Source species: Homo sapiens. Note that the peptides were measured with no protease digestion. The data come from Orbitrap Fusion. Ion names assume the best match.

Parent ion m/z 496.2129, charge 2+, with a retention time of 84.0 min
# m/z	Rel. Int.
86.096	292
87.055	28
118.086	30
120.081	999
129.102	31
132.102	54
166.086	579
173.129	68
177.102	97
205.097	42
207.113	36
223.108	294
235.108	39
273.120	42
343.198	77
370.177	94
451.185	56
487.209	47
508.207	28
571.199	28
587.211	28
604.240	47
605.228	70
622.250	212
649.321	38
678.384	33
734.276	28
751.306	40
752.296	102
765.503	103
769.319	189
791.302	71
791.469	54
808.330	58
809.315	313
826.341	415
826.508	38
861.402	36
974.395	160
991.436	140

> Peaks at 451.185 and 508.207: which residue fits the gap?
Delta = 57.022; match: glycine (G) (residue mass 57.021).

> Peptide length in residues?
9 residues.

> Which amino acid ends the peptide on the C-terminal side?
It is phenylalanine (F).

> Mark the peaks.
87.055 immonium N, 120.081 immonium F, 166.086 y1, 205.097 y2-H2O, 207.113 a2, 223.108 y2, 235.108 b2, 273.120 internal TGN, 370.177 y3, 451.185 b4, 487.209 precursor-H2O++, 508.207 b5, 604.240 b6-H2O, 605.228 b6-NH3, 622.250 b6, 751.306 b7-H2O, 752.296 b7-NH3, 769.319 b7, 808.330 b8-H2O, 809.315 b8-NH3, 826.341 b8

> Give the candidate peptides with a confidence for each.
FSDTGNFGF (confidence 99%)

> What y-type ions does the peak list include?
y1, y2 and y3.

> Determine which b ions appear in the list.
b2, b4, b5, b6, b7 and b8.

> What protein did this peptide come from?
Large ribosomal subunit protein uL5 (RPL11, P62913), residues 99 to 107.

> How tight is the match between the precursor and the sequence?
Using the theoretical m/z of 496.2114, one obtains an error of +3.0 ppm.